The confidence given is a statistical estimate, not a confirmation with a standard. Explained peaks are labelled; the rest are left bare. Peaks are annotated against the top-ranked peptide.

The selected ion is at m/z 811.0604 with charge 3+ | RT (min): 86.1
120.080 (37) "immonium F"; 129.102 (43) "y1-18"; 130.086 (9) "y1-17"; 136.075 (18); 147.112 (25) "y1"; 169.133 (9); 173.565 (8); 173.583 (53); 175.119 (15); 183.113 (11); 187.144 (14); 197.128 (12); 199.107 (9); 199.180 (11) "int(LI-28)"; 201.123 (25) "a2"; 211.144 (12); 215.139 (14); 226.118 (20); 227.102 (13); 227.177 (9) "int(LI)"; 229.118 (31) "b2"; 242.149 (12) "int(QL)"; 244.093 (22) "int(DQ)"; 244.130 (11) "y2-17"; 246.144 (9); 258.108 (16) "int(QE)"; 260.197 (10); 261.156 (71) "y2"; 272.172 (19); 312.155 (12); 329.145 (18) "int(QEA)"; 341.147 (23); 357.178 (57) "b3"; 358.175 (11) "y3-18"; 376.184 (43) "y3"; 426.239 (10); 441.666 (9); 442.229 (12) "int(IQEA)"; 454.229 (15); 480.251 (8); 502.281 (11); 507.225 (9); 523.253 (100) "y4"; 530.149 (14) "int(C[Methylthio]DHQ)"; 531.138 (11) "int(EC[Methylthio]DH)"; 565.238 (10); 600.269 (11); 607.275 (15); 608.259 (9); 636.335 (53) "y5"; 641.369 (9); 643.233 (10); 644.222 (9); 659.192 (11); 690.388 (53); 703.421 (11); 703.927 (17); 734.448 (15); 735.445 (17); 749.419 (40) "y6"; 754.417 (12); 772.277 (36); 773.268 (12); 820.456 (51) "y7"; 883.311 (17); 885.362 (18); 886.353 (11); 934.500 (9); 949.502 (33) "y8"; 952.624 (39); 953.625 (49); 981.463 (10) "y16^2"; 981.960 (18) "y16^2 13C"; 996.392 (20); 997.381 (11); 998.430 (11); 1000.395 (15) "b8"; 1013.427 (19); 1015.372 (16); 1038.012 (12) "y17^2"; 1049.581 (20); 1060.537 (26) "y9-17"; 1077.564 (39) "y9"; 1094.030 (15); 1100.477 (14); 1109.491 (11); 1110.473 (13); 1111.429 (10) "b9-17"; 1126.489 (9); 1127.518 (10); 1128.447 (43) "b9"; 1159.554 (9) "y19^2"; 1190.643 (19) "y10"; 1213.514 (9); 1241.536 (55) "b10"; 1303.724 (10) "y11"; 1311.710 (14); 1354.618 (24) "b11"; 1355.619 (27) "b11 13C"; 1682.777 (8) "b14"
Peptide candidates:
1. IDQLEC[Methylthio]DHQLIQEALIFDNK [0.98]
Mods: methylthio (MMTS) blocking on C6 | Formula: C105H167N27O35S2 | Calculated monoisotopic mass: 2430.1559 Da | Precursor error: +1.4 ppm | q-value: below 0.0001 | Protein: Alpha-actinin-1 (Actn1, Q7TPR4) | Position in protein: 685-704 | Species: Mus musculus | Measured neutral mass: 2430.159 Da | Order taken from the database: E5-H8

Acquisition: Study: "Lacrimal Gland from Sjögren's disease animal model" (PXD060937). The origin of the sample is Mus musculus. Conditions of this sample: material: lacrimal gland; strain: NOR/LtJ (NOD-derived); health: Sjögren's disease model (dry eye); time: 38 weeks of age; extract: urea lysate, S-Trap tryptic digest. Protein cleavage by trypsin. Mass spectrometer: Orbitrap Fusion ETD. Fragmentation method: HCD.